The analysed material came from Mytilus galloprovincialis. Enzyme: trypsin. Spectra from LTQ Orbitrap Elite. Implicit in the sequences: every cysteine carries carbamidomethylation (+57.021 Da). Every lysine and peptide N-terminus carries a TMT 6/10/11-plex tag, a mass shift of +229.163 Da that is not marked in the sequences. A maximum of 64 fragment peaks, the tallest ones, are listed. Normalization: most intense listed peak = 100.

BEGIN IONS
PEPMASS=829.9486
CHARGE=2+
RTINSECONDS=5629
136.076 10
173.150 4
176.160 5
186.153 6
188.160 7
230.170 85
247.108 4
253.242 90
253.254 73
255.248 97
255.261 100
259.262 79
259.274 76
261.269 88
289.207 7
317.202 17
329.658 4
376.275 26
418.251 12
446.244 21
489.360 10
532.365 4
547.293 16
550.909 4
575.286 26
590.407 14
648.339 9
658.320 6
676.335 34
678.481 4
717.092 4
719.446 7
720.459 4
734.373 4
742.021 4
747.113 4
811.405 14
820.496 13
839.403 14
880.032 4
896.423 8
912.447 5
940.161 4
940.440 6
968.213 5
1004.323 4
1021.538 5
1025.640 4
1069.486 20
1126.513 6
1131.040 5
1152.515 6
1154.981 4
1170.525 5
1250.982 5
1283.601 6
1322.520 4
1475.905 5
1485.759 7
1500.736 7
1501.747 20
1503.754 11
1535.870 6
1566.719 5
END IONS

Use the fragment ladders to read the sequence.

Since the precursor at m/z 829.9486 has charge 2+, its neutral mass is 1657.883 Da.

The y series goes from the C-terminus, and its starting value is water plus a proton (19.018):
y1 376.275: +357.257 = K(+229.16)
y2 489.360: +113.085 = L/I
y3 590.407: +101.047 = T
y4 719.446: +129.039 = E
y5 820.496: +101.050 = T
From the last y ion up to MH+: 838.39 = residues left unassigned

The b ions, taken from the N-terminus, build up from a proton (1.007):
b1 317.202: +316.195 = S with the terminal +229.16
b2 446.244: +129.042 = E
b3 575.286: +129.042 = E
b4 676.335: +101.049 = T
b5 839.403: +163.068 = Y
b6 940.440: +101.037 = T
b7 1069.486: +129.046 = E
b8 1170.525: +101.039 = T
b9 1283.601: +113.076 = L/I
Step from the final b ion to the whole peptide (MH+ - H2O): 357.28 = K(+229.16)

The peptide that matches is SEETYTETLK, with a calculated mass of 1657.882 Da. Note that the steps do not separate L from I.

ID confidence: confident, 99%
Marked peaks: 136.076 (imm. Y), 230.170 (whole tag), 289.207 (a1), 317.202 (b1), 376.275 (y1), 418.251 (a2), 446.244 (b2), 489.360 (y2), 547.293 (a3), 575.286 (b3), 590.407 (y3), 648.339 (a4), 658.320 (b4-H2O), 676.335 (b4), 719.446 (y4), 811.405 (a5), 820.496 (y5), 839.403 (b5), 912.447 (a6), 940.440 (b6), 1069.486 (b7), 1152.515 (b8-H2O), 1170.525 (b8), 1283.601 (b9)